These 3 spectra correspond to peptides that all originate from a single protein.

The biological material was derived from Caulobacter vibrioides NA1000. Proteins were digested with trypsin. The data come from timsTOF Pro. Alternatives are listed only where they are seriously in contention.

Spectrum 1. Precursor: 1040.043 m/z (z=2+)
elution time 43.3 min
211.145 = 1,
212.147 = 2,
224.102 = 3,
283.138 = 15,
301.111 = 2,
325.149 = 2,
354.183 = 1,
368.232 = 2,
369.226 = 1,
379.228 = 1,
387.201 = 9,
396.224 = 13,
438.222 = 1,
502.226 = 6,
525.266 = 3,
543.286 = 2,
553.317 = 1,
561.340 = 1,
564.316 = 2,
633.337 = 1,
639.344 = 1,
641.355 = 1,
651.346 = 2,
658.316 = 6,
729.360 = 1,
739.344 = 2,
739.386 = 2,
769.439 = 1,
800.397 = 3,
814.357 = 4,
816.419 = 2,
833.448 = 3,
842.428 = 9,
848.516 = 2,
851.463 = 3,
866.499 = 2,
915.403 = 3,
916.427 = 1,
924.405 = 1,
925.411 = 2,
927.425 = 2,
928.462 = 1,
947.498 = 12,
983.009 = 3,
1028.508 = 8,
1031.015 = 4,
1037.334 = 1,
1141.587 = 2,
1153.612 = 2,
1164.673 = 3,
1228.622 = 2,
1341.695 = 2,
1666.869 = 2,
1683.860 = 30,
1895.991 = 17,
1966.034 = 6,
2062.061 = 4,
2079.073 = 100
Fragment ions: 387.201 y3 +PDR; 502.226 y4 +D; 658.316 y6 +GV; 729.360 y7 +A; 800.397 y8 +A; 915.403 y9 +D; 1028.508 y10 +L; 1141.587 y11 +I; 1228.622 y12 +S; 1341.695 y13 +L; 1683.860 y17; 842.428 y17++; 947.498 y19++ +PI; 983.009 y20++ +A; 283.138 b3 +NAP; 396.224 b4 +I; 564.316 b6 +PA; 651.346 b7 +S; 851.463 b9 +SL; 1164.673 b12 +SIL; 633.337 b7-H2O; 833.448 b9-H2O; 368.232 a4; 1031.015 precursor-H2O++; 2079.073 precursor; 211.145 internal PI
Likeliest peptide: NAPIPASSLSILDAAGVDPDR
Estimated probability: 0.99
Other candidates: none found

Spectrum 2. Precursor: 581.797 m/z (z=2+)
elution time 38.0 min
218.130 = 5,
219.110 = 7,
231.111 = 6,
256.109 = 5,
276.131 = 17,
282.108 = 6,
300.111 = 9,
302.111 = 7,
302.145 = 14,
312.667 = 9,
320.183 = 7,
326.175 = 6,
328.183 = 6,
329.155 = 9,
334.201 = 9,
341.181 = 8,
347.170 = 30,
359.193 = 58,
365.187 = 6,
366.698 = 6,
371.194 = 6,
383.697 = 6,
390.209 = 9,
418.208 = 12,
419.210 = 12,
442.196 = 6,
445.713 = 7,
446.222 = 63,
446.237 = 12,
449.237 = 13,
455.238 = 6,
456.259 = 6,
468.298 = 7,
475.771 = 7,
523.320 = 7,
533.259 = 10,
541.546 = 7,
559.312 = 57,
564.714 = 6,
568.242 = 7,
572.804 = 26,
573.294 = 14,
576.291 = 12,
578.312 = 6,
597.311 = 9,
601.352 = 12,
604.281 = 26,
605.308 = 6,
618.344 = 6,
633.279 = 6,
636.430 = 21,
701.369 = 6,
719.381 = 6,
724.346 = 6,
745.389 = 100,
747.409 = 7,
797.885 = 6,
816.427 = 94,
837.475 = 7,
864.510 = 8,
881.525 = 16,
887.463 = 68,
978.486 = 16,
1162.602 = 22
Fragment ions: 359.193 y3 +PDK; 446.222 y4 +S; 559.312 y5 +I; 745.389 y6 +W; 816.427 y7 +A; 887.463 y8 +A; 276.131 b3 +AGF; 347.170 b4 +A; 418.208 b5 +A; 604.281 b6 +W; 341.181 y3-H2O; 329.155 b4-H2O; 576.291 a6; 572.804 precursor-H2O++; 573.294 precursor-NH3++
Likeliest peptide: AGFAAWISPDK
Estimated probability: 0.99
Other candidates: none found

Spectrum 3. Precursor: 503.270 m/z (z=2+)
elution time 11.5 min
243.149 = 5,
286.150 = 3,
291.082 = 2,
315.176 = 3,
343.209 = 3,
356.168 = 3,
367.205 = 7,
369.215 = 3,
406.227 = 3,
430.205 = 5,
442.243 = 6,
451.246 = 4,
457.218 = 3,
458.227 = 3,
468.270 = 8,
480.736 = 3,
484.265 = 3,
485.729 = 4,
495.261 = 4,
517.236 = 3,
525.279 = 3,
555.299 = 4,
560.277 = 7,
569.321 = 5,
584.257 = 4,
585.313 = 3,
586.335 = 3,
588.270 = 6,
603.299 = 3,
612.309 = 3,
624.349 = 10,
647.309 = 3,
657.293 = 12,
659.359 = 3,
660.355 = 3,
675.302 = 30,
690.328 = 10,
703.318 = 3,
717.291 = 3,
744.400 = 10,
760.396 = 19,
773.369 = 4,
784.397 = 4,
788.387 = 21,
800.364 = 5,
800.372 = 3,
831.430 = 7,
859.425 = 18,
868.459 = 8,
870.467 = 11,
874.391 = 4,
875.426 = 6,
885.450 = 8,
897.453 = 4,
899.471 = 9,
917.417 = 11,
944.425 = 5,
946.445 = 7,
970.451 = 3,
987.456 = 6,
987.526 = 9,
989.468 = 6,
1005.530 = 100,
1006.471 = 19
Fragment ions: 315.176 b3 +RAS; 430.205 b4 +D; 517.236 b5 +S; 588.270 b6 +A; 675.302 b7 +S; 788.387 b8 +L; 859.425 b9 +A; 831.430 y9-H2O; 657.293 b7-H2O; 560.277 a6; 647.309 a7; 760.396 a8; 1005.530 precursor
Likeliest peptide: RASDSASLAK
Estimated probability: 0.99
Other candidates: none found

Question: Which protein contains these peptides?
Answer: Zn-dependent protease TldD (CCNA_03522, A0A0H3CDI5).

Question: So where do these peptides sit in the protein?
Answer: NAPIPASSLSILDAAGVDPDR (2-22), RASDSASLAK (92-101), AGFAAWISPDK (208-218).

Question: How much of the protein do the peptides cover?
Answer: 9% of the sequence (42 out of 478 residues).